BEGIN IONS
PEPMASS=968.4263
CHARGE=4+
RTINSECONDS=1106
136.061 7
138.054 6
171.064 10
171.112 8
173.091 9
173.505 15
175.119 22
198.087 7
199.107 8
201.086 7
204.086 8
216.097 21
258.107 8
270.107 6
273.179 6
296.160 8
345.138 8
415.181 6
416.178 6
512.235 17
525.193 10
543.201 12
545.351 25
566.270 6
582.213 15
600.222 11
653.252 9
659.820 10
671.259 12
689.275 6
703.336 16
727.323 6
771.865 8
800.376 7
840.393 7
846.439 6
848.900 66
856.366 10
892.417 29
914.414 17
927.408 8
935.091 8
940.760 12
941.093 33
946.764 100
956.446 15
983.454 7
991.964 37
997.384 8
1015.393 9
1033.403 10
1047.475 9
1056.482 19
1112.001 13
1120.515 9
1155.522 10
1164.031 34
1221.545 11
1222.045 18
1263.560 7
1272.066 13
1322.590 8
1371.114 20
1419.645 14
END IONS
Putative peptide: EASDGTGASQEPPTTDSQEAQSPGHSSAGQEGEDTLRR (confidence 99%)
Calculated mass: 3869.6808 Da; Mass error: -1.2 ppm; Intensity explained: 82%; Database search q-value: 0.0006; Source protein: Torsin-1A-interacting protein 2 (TOR1AIP2, Q8NFQ8); Species: Homo sapiens; Observed mass: 3869.676 Da
Fragment ions:
171.112 → int PT-28
173.091 → a2
175.119 → y1
198.087 → int SQ-18
199.107 → int PT
201.086 → b2
216.097 → int SQ
258.107 → int QE
270.107 → b3-18
273.179 → y4^2
296.160 → int PPT
345.138 → int SQE
415.181 → int PTTD
416.178 → int ASQE
512.235 → int PPTTD
543.201 → b6-18
545.351 → y4
566.270 → y16^3
600.222 → b7-18
659.820 → y12^2
671.259 → b8-18
689.275 → b8
703.336 → y13^2
771.865 → y14^2
800.376 → y15^2
840.393 → y16-17^2
846.439 → y7
848.900 → y16^2
892.417 → y17^2
914.414 → y26^3
946.764 → y27^3
956.446 → y18^2
983.454 → y19-17^2
991.964 → y19^2
1015.393 → b11-18
1033.403 → b11
1047.475 → y20-18^2
1056.482 → y20^2
1112.001 → y21-17^2
1120.515 → y21^2
1155.522 → y22-17^2
1164.031 → y22^2
1221.545 → y23^2
1222.045 → y23^2 iso1
1263.560 → y24-17^2
1272.066 → y24^2
1322.590 → y25^2
1371.114 → y26^2
1419.645 → y27^2

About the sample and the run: The sample under study is from Homo sapiens. Experimental condition: material: pituitary tumour tissue; clinical group: non-functioning pituitary tumour; extract: TiO2 phosphopeptide enrichment; tmt channels: non-invasive/non-recurrent (126), invasive (127, 129), recurrent (130); fraction: bRPLC fraction 12. The digesting enzyme was trypsin. The fragmentation method was HCD, and the measurements were made on LTQ Orbitrap.